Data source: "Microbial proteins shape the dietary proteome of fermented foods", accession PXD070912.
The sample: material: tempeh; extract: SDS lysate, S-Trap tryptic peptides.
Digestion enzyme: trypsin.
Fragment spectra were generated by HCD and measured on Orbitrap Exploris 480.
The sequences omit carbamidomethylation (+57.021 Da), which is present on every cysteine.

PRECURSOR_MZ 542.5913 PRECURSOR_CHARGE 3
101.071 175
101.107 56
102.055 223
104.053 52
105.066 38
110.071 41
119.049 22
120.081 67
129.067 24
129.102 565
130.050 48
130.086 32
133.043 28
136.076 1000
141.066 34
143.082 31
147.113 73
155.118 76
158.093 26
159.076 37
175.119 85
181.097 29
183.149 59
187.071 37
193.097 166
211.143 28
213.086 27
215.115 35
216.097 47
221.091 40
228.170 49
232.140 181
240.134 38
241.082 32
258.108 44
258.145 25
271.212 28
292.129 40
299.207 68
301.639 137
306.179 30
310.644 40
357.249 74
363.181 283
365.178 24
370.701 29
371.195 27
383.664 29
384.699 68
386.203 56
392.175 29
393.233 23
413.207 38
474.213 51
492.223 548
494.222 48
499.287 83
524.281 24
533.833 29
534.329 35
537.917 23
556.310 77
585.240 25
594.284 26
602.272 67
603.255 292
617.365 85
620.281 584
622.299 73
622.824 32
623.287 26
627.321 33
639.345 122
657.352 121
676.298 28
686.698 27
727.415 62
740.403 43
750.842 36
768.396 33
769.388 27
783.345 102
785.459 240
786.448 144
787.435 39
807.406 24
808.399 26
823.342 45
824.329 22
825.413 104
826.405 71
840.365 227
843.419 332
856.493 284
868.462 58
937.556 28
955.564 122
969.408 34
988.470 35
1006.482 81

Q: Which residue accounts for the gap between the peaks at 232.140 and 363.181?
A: The two peaks differ by 131.041; this matches methionine (M), residue mass 131.040.

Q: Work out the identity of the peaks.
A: y1 +R (175.119); y2 +G (232.140); y3 +M (363.181); y4 +E (492.223); y5 +Q (620.281); y5++ (310.644); y6 +Y (783.345); y6++ (392.175); y7 +G (840.365); y8 +E (969.408); b2 +KE (258.145); b3 +Q (386.203); b4 +L (499.287); b5 +G (556.310); b6 +T (657.352); b8 +EG (843.419); b9 +Y (1006.482); y1-NH3 (158.093); y2-NH3 (215.115); y4-H2O (474.213); y5-H2O (602.272); y5-NH3 (603.255); y5-H2O++ (301.639); y6-NH3++ (383.664); y7-NH3 (823.342); y12-NH3++ (676.298); b2-H2O (240.134); b6-H2O (639.345); b7-H2O++ (384.699); b8-H2O (825.413); b8-H2O++ (413.207); b9-H2O (988.470); b11-H2O++ (623.287); a1 (101.107); int. GT-H2O (141.066); int. GT (159.076); int. EG (187.071); int. GY-CO (193.097); int. GY (221.091); int. EQ (258.108); int. YQ (292.129); int. EQL (371.195); Q immonium (101.071); E immonium (102.055); M immonium (104.053); Y immonium (136.076)

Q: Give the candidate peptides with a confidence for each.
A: KEQLGTEGYQEMGR (confidence 0.99)

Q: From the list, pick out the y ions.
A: y1, y2, y3, y4, y5, y6, y7 and y8.

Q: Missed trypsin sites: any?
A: 1, namely after K1.

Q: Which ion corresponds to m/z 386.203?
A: Ion b3 is the peak at m/z 386.203: the first 3 residues (KEQ), charge 1+.

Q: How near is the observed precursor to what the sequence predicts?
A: Error +0.3 ppm vs. calculated m/z 542.5911.